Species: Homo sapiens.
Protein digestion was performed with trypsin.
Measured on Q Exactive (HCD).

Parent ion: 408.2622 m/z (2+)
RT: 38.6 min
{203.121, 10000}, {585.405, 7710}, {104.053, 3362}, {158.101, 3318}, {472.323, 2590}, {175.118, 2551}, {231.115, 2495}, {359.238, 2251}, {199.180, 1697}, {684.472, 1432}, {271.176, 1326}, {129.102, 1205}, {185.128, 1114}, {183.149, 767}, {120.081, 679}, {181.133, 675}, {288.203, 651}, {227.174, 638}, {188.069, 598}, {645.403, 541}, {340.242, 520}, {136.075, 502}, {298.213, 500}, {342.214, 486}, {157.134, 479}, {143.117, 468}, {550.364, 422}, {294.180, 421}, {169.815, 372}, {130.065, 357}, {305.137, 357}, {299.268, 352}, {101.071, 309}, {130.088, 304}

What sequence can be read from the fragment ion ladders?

Precursor m/z 408.2622, charge 2+, neutral mass 814.510 Da.

y fragments, read from the C-terminus, starting with one water and one proton (19.018):
y1 175.118: +156.100 = R
y2 288.203: +113.085 = L/I
y3 359.238: +71.035 = A
y4 472.323: +113.085 = L/I
y5 585.405: +113.082 = L/I
y6 684.472: +99.067 = V
Last y ion to MH+: 131.05 = M

The matched sequence, MVLIALR, has a theoretical mass of 814.510 Da. Note that the steps do not separate L from I.

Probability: 99%
Ions assigned:
175.118 y1
288.203 y2
359.238 y3
472.323 y4
585.405 y5
684.472 y6
231.115 b2
271.176 y2-NH3
342.214 y3-NH3
203.121 a2
157.134 internal IA-CO
185.128 internal IA
199.180 internal LI-CO
227.174 internal LI
298.213 internal LIA
104.053 imm. M